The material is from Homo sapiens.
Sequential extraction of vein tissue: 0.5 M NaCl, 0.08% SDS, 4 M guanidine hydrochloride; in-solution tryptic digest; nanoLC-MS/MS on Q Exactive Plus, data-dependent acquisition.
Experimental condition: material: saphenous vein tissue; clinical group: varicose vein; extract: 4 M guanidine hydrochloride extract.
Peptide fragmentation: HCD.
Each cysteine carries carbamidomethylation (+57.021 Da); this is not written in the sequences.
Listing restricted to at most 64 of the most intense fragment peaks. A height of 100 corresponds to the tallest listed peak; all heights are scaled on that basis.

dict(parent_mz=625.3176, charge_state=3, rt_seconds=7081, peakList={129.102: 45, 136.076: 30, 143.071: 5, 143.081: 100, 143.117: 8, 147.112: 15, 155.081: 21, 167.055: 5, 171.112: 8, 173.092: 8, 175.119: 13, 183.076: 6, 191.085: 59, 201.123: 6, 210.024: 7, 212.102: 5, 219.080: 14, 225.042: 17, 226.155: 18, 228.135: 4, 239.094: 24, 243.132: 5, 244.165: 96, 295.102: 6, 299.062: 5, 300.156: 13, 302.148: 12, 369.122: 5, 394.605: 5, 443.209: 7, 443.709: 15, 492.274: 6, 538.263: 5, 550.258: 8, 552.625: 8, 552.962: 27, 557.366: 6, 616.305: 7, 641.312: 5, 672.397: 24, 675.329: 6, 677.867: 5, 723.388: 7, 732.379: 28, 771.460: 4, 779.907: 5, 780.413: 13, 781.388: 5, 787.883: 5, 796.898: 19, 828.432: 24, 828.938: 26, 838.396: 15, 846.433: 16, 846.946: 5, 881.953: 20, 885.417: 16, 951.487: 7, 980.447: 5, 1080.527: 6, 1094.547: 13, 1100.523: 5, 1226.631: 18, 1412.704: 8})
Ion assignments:
- 129.102: y1-H2O
- 147.112: y1
- 191.085: a2
- 219.080: b2
- 226.155: y2-H2O
- 244.165: y2
- 302.148: internal-PGF
- 492.274: y9(2+)
- 552.625: y16(3+)
- 557.366: y5
- 616.305: internal-PGFKGE
- 672.397: y6
- 677.867: y13(2+)
- 771.460: y7
- 779.907: y15(2+)
- 828.432: y16(2+)
- 828.938: y16(2+)+i
- 1226.631: y12
ID: SMPGFKGEGPDVDVTLPK
Assignment confidence: very strong
Modifications: none
Formula: C83H132N20O27S
Theoretical neutral mass: 1872.9292 Da
Error: +1.0 ppm
Share of listed intensity explained: 41%
Bonds covered: 10 of 17
Protein match: Neuroblast differentiation-associated protein AHNAK (AHNAK, Q09666)
Position in protein: 4325-4342
Species: Homo sapiens
Stretches of unproven order: S1-M2, G4-F5, G7-G9, P10-D11, V14-L16